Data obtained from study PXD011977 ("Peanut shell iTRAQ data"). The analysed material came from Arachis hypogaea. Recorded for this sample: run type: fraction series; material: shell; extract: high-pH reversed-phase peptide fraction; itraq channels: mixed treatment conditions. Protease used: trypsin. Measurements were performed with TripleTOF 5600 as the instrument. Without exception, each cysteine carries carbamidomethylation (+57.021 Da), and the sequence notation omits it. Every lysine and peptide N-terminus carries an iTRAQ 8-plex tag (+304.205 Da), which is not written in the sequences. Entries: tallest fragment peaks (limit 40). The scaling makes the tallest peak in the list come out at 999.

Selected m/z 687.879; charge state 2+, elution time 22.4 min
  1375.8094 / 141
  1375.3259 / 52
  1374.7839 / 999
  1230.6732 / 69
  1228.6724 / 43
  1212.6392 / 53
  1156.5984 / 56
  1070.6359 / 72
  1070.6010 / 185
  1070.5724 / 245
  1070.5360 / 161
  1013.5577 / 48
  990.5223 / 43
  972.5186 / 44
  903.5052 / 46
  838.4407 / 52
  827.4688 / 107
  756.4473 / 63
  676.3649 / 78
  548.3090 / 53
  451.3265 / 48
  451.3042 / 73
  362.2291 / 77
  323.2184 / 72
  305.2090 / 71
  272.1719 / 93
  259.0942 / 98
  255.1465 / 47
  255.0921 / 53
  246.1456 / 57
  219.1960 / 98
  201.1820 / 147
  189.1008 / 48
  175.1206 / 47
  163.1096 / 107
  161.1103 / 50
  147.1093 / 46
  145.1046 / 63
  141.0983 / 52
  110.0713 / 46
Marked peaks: {"175.12": "y1 +R", "272.17": "y2 +P", "756.45": "y7", "827.47": "y8 +A", "1013.56": "y9 +W", "362.23": "b1 +G", "548.31": "b2 +W", "676.36": "b4 +AG", "903.51": "b6 +VQ", "990.52": "b7 +S", "255.15": "y2-NH3", "972.52": "b7-H2O", "1374.78": "prec"}
Leading candidate: GWAGVQSIPR - near certain, 99%
Formula: C55[13C]7H99N18[15N]O16; Share of listed intensity explained: 44%; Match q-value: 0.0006; Observed mass: 1373.743 Da; Order taken from the database: V5-Q6